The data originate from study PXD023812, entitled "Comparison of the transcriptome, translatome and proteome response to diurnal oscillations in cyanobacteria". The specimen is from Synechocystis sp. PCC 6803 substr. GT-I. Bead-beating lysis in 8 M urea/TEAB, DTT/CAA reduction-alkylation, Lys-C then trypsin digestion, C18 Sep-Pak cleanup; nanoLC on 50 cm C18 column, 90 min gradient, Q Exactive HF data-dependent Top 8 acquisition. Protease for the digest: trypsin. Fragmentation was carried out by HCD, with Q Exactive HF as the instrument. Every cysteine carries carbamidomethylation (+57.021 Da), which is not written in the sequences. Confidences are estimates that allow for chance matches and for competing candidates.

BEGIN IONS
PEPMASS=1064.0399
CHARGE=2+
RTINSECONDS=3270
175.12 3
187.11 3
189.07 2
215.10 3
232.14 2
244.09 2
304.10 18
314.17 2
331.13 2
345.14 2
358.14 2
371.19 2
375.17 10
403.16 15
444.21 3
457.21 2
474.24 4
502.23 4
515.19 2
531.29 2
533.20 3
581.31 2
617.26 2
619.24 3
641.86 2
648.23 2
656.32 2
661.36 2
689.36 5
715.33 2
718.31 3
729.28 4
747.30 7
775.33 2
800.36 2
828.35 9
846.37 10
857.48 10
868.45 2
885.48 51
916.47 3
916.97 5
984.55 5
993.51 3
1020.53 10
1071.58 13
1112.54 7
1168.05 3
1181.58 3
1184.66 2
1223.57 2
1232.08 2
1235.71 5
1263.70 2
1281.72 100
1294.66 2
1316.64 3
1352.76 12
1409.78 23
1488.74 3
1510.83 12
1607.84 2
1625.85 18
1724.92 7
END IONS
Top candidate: GMDVVDTGAPISVPVGTGT(+27.99)LGR
Est. probability: 0.80
Peak labels: 1281.72 is y13 | 885.48 is y9 | 1409.78 is y15 | 1625.85 is y17 | 304.10 is b3 | 403.16 is b4 | 1071.58 is y11 | 1510.83 is y16 | 1352.76 is y14 | 375.17 is a4 | 846.37 is b9 | 828.35 is b9-18 | 1724.92 is y18 | 689.36 is y7 | 984.55 is y10 | 502.23 is b5 | 474.24 is a5 | 187.11 is int. SV | 718.31 is b7 | 215.10 is int. DV | 175.12 is y1 | 314.17 is int. DVV | 775.33 is b8 | 1184.66 is y12 | 345.14 is int. DTGA | 1263.70 is y13-18 | 232.14 is y2 | 531.29 is y5 | 868.45 is y9-17 | 617.26 is b6 | 189.07 is b2 | 1607.84 is y17-18